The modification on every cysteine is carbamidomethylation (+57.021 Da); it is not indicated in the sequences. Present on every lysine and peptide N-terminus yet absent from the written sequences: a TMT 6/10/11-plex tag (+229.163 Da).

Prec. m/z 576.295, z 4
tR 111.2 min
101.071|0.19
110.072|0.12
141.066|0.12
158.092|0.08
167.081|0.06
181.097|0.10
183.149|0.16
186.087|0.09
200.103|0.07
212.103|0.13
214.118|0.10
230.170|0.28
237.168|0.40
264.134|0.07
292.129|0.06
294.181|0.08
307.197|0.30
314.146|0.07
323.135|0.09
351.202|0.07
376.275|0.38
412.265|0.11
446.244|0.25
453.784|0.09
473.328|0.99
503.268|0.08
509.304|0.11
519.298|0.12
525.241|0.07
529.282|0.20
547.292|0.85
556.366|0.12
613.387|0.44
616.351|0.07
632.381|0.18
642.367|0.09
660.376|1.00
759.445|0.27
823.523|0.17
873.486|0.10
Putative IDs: {"SETLVNAQQT(ph)PLGT(ph)PK": "confident, 99%"}
Intensity explained: 82% | Bonds covered: 7 of 15 | From protein: Paralemmin-1 (Palm, Q9Z0P4) | Protein positions: 132-147 | Species: Mus musculus | Observed mass: 2301.151 Da | Stretches of unproven order: S1-E2, A7-T14
Annotation:
101.071|0.19 imm. Q
110.072|0.12 ?
141.066|0.12 ?
158.092|0.08 int(NA-CO)
167.081|0.06 ?
181.097|0.10 ?
183.149|0.16 ?
186.087|0.09 int(NA)
200.103|0.07 int(AQ)
212.103|0.13 ?
214.118|0.10 int(VN)
230.170|0.28 cleaved tag
237.168|0.40 y2 2+
264.134|0.07 ?
292.129|0.06 ?
294.181|0.08 ?
307.197|0.30 y4-H3PO4 2+
314.146|0.07 int(NAQ)
323.135|0.09 ?
351.202|0.07 ?
376.275|0.38 y1
412.265|0.11 y6-H3PO4 2+
446.244|0.25 b2
453.784|0.09 ?
473.328|0.99 y2
503.268|0.08 ?
509.304|0.11 ?
519.298|0.12 a3
525.241|0.07 ?
529.282|0.20 b3-H2O
547.292|0.85 b3
556.366|0.12 y3-H3PO4
613.387|0.44 y4-H3PO4
616.351|0.07 ?
632.381|0.18 a4
642.367|0.09 b4-H2O
660.376|1.00 b4
759.445|0.27 b5
823.523|0.17 y6-H3PO4
873.486|0.10 b6

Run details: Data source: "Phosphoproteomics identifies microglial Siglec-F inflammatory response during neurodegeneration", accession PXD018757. The biological material was derived from Mus musculus. Experimental condition: method: TMT labelled, phosphopeptide enrichment, LC-MS/MS. Peptides were produced with trypsin as the protease. The fragments were produced by HCD.